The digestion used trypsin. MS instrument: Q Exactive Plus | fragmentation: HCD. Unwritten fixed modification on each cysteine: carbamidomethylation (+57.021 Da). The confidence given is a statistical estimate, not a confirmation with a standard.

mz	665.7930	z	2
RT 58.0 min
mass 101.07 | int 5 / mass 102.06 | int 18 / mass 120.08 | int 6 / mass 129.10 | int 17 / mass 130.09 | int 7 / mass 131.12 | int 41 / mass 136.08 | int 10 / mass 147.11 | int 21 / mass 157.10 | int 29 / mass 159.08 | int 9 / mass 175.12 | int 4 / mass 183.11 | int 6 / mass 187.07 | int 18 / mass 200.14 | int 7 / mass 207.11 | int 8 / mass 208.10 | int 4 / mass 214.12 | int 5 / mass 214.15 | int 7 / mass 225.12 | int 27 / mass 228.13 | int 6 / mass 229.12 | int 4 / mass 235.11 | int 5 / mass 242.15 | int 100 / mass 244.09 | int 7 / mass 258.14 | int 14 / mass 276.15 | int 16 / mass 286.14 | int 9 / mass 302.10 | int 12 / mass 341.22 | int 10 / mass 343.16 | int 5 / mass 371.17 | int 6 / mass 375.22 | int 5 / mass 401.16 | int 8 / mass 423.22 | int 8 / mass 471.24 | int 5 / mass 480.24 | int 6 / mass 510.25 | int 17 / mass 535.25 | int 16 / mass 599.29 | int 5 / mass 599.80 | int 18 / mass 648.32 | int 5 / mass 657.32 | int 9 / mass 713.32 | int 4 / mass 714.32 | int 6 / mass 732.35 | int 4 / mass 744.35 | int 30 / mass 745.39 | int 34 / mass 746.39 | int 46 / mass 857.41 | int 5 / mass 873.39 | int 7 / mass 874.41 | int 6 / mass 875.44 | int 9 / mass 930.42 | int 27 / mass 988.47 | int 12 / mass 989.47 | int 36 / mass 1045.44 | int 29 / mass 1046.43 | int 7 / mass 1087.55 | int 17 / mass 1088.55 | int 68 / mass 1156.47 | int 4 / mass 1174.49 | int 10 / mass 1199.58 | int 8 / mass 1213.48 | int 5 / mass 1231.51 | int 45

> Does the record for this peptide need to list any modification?
Modifications to report: none.

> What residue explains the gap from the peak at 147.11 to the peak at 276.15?
A residue mass of 129.04, that of glutamate (E), matches the observed gap of 129.04.

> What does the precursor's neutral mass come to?
Multiplying (m/z − 1.00728) by 2 gives a neutral mass of 1329.571 Da.

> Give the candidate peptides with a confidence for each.
VGEDGESFSFEK
Match confidence: 99%

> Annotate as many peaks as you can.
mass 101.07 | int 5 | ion unassigned / mass 102.06 | int 18 | ion immonium E / mass 120.08 | int 6 | ion immonium F / mass 129.10 | int 17 | ion a2 / mass 130.09 | int 7 | ion y1-NH3 / mass 131.12 | int 41 | ion unassigned / mass 136.08 | int 10 | ion unassigned / mass 147.11 | int 21 | ion y1 / mass 157.10 | int 29 | ion b2 / mass 159.08 | int 9 | ion unassigned / mass 175.12 | int 4 | ion unassigned / mass 183.11 | int 6 | ion unassigned / mass 187.07 | int 18 | ion unassigned / mass 200.14 | int 7 | ion unassigned / mass 207.11 | int 8 | ion unassigned / mass 208.10 | int 4 | ion unassigned / mass 214.12 | int 5 | ion unassigned / mass 214.15 | int 7 | ion unassigned / mass 225.12 | int 27 | ion unassigned / mass 228.13 | int 6 | ion unassigned / mass 229.12 | int 4 | ion unassigned / mass 235.11 | int 5 | ion unassigned / mass 242.15 | int 100 | ion unassigned / mass 244.09 | int 7 | ion unassigned / mass 258.14 | int 14 | ion a3 / mass 276.15 | int 16 | ion y2 / mass 286.14 | int 9 | ion b3 / mass 302.10 | int 12 | ion internal GED / mass 341.22 | int 10 | ion unassigned / mass 343.16 | int 5 | ion unassigned / mass 371.17 | int 6 | ion unassigned / mass 375.22 | int 5 | ion unassigned / mass 401.16 | int 8 | ion b4 / mass 423.22 | int 8 | ion y3 / mass 471.24 | int 5 | ion unassigned / mass 480.24 | int 6 | ion unassigned / mass 510.25 | int 17 | ion y4 / mass 535.25 | int 16 | ion unassigned / mass 599.29 | int 5 | ion unassigned / mass 599.80 | int 18 | ion unassigned / mass 648.32 | int 5 | ion unassigned / mass 657.32 | int 9 | ion y5 / mass 713.32 | int 4 | ion unassigned / mass 714.32 | int 6 | ion unassigned / mass 732.35 | int 4 | ion unassigned / mass 744.35 | int 30 | ion y6 / mass 745.39 | int 34 | ion unassigned / mass 746.39 | int 46 | ion unassigned / mass 857.41 | int 5 | ion unassigned / mass 873.39 | int 7 | ion y7 / mass 874.41 | int 6 | ion unassigned / mass 875.44 | int 9 | ion unassigned / mass 930.42 | int 27 | ion y8 / mass 988.47 | int 12 | ion unassigned / mass 989.47 | int 36 | ion unassigned / mass 1045.44 | int 29 | ion y9 / mass 1046.43 | int 7 | ion unassigned / mass 1087.55 | int 17 | ion unassigned / mass 1088.55 | int 68 | ion unassigned / mass 1156.47 | int 4 | ion y10-H2O / mass 1174.49 | int 10 | ion y10 / mass 1199.58 | int 8 | ion unassigned / mass 1213.48 | int 5 | ion unassigned / mass 1231.51 | int 45 | ion y11

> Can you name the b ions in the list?
b2, b3 and b4.

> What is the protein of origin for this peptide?
Uncharacterized protein (AXG93_1200s1620, A0A176WJA1), residues 543 to 554; the same sequence is also encoded elsewhere (other genes: 1).

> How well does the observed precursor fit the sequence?
From the calculated m/z, 665.7935, an error of -0.8 ppm follows.